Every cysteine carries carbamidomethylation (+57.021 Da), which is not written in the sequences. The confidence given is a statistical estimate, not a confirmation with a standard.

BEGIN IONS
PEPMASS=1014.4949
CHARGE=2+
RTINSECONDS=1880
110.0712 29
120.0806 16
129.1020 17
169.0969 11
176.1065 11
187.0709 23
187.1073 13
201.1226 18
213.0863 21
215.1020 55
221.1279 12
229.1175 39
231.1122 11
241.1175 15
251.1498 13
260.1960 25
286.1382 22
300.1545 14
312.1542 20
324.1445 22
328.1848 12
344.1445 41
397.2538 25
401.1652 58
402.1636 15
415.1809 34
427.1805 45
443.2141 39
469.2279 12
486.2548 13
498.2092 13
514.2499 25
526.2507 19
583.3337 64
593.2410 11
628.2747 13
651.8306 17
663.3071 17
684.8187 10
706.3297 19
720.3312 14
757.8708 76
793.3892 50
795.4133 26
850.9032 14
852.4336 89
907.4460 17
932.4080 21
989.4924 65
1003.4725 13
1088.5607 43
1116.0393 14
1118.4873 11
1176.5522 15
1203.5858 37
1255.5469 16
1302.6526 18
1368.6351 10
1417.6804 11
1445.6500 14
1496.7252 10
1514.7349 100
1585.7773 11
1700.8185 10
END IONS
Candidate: VDIDAPDVDVHGPDWHLK (leaning); alternatively VDIN[+0.9840]APDVDVHGPDWHLK (doubtful)
The fragments do not clearly separate these candidates.
Fragment matches (first sequence): 110.0712 -> immonium H; 129.1020 -> y1-H2O; 169.0969 -> internal-AP; 187.0709 -> internal-DA; 187.1073 -> a2; 201.1226 -> internal-DI-CO; 213.0863 -> internal-PD; 215.1020 -> b2; 229.1175 -> internal-DI; 251.1498 -> internal-HL; 260.1960 -> y2; 300.1545 -> internal-IDA; 312.1542 -> internal-PDV; 324.1445 -> internal-WH; 328.1848 -> b3; 344.1445 -> internal-DID; 397.2538 -> y3; 415.1809 -> internal-DIDA; 427.1805 -> internal-PDVD; 443.2141 -> b4; 486.2548 -> a5; 514.2499 -> b5; 526.2507 -> internal-PDVDV; 583.3337 -> y4; 651.8306 -> y11^2; 663.3071 -> internal-PDVDVH; 757.8708 -> y13^2; 793.3892 -> y14^2; 795.4133 -> y6; 850.9032 -> y15^2; 852.4336 -> y7; 907.4460 -> y16^2; 989.4924 -> y8; 1088.5607 -> y9; 1176.5522 -> b11; 1203.5858 -> y10; 1302.6526 -> y11; 1417.6804 -> y12; 1445.6500 -> b14; 1496.7252 -> y13-H2O; 1514.7349 -> y13; 1585.7773 -> y14

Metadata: In terms of species, the sample is from Homo sapiens. Conditions of this sample: material: primary proximal tubular epithelial cells; method: SILAC spike-in (heavy reference), Q Exactive. Fragmentation: HCD.